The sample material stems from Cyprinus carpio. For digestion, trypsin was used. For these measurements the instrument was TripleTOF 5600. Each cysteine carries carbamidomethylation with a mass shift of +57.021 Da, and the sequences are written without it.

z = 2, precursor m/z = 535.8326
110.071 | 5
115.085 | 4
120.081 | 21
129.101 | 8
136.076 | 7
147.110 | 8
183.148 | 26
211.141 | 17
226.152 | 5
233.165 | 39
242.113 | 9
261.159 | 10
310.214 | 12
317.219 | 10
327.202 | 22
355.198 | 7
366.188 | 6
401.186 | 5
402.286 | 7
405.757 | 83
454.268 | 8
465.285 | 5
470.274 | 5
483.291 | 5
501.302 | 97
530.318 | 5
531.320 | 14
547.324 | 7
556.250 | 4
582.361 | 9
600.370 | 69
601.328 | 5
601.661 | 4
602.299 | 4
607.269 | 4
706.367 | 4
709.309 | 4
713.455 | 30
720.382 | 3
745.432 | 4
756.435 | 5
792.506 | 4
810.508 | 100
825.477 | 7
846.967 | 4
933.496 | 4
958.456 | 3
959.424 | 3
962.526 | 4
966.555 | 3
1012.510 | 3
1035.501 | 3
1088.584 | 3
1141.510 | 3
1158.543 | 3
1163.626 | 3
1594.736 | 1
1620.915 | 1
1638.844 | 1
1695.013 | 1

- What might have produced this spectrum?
  FIPIVPSGIK
Confidence in the match: 99%

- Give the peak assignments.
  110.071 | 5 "n/a"
115.085 | 4 "n/a"
120.081 | 21 "imm. F"
129.101 | 8 "y1-H2O"
136.076 | 7 "n/a"
147.110 | 8 "y1"
183.148 | 26 "int(IP-CO)"
211.141 | 17 "int(IP)"
226.152 | 5 "n/a"
233.165 | 39 "a2"
242.113 | 9 "int(PSG)"
261.159 | 10 "b2"
310.214 | 12 "int(PIV)"
317.219 | 10 "y3"
327.202 | 22 "n/a"
355.198 | 7 "int(PSGI)"
366.188 | 6 "n/a"
401.186 | 5 "n/a"
402.286 | 7 "n/a"
405.757 | 83 "y8++"
454.268 | 8 "n/a"
465.285 | 5 "n/a"
470.274 | 5 "n/a"
483.291 | 5 "y5-H2O"
501.302 | 97 "y5"
530.318 | 5 "n/a"
531.320 | 14 "n/a"
547.324 | 7 "n/a"
556.250 | 4 "n/a"
582.361 | 9 "y6-H2O"
600.370 | 69 "y6"
601.328 | 5 "n/a"
601.661 | 4 "n/a"
602.299 | 4 "n/a"
607.269 | 4 "n/a"
706.367 | 4 "n/a"
709.309 | 4 "n/a"
713.455 | 30 "y7"
720.382 | 3 "n/a"
745.432 | 4 "n/a"
756.435 | 5 "n/a"
792.506 | 4 "n/a"
810.508 | 100 "y8"
825.477 | 7 "n/a"
846.967 | 4 "n/a"
933.496 | 4 "n/a"
958.456 | 3 "n/a"
959.424 | 3 "n/a"
962.526 | 4 "n/a"
966.555 | 3 "n/a"
1012.510 | 3 "n/a"
1035.501 | 3 "n/a"
1088.584 | 3 "n/a"
1141.510 | 3 "n/a"
1158.543 | 3 "n/a"
1163.626 | 3 "n/a"
1594.736 | 1 "n/a"
1620.915 | 1 "n/a"
1638.844 | 1 "n/a"
1695.013 | 1 "n/a"

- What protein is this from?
  Lumican (LOC109071488, A0A8C2JJB8), residues 64 to 73; number of other genes with the same peptide: 4.

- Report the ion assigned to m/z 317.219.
  m/z 317.219 is due to y3, that is, the last 3 residues (GIK), charge 1+.

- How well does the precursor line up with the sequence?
  Using the theoretical m/z of 535.8341, one obtains an error of -2.7 ppm.

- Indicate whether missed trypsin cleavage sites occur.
  None.